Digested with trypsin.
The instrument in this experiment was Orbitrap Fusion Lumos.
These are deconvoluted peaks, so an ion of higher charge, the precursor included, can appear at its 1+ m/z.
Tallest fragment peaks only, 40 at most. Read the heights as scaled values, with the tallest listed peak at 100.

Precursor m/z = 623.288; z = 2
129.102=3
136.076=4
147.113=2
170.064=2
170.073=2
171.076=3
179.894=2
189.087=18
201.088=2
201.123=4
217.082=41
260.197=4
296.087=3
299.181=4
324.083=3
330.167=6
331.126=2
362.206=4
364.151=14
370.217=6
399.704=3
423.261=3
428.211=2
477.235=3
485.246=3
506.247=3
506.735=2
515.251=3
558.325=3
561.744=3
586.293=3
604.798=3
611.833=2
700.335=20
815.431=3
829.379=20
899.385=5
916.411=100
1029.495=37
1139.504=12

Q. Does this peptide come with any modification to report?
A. Yes, it bears a heavy SILAC label on K12.

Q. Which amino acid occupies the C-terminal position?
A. Residue: lysine (K).

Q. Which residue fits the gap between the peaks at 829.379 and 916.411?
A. A difference of 87.032 is observed; it matches serine (S), residue mass 87.032.

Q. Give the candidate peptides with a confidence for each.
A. SEISENTDASGK[Label:13C(6)15N(2)]
Confidence: 99%

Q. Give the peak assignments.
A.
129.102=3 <?>
136.076=4 <?>
147.113=2 <?>
170.064=2 <?>
170.073=2 <?>
171.076=3 <?>
179.894=2 <?>
189.087=18 <a2>
201.088=2 <?>
201.123=4 <int IS>
217.082=41 <b2>
260.197=4 <?>
296.087=3 <?>
299.181=4 <y3>
324.083=3 <?>
330.167=6 <b3>
331.126=2 <int SEN>
362.206=4 <?>
364.151=14 <?>
370.217=6 <y4>
399.704=3 <?>
423.261=3 <?>
428.211=2 <?>
477.235=3 <?>
485.246=3 <y5>
506.247=3 <y10-H2O 2+>
506.735=2 <y10-NH3 2+>
515.251=3 <y10 2+>
558.325=3 <?>
561.744=3 <?>
586.293=3 <y6>
604.798=3 <?>
611.833=2 <?>
700.335=20 <y7>
815.431=3 <?>
829.379=20 <y8>
899.385=5 <y9-NH3>
916.411=100 <y9>
1029.495=37 <y10>
1139.504=12 <?>

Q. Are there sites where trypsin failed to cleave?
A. Zero.